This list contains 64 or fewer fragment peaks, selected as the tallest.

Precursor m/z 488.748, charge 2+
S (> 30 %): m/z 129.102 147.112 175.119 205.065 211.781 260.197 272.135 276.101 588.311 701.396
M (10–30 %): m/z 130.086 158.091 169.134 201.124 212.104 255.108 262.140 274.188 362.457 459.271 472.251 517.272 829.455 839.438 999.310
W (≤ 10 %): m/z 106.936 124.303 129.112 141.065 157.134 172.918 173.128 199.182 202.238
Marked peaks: [(175.119, "y1+"), (205.065, "b2+"), (588.311, "y5+"), (276.101, "b3+"), (701.396, "y6+"), (212.104, "b3-CH4SO+"), (274.188, "y2+"), (829.455, "y8+"), (158.091, "y1-NH3+"), (517.272, "y4+"), (141.065, "b2-CH4SO+")]
Best candidate: M[+15.9949]GALANEVR - 99%
Chemical formula: C39H69N13O14S | Theoretical neutral mass: 975.4808 Da | Matched intensity: 47% | Protein match: Phenylalanine--tRNA ligase alpha subunit (pheS, P17921) | Residues: 57-65 | Organism: Bacillus subtilis | Neutral mass: 975.481 Da

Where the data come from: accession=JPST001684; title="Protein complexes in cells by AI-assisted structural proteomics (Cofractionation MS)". The sample originates from Bacillus subtilis subsp. subtilis str. 168. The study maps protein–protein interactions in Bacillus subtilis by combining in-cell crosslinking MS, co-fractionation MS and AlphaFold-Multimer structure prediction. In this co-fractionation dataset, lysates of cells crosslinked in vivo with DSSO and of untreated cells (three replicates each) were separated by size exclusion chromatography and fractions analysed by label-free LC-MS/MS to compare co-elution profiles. The sample: strain: 168. The enzyme used for digestion was trypsin. Measured on Q Exactive.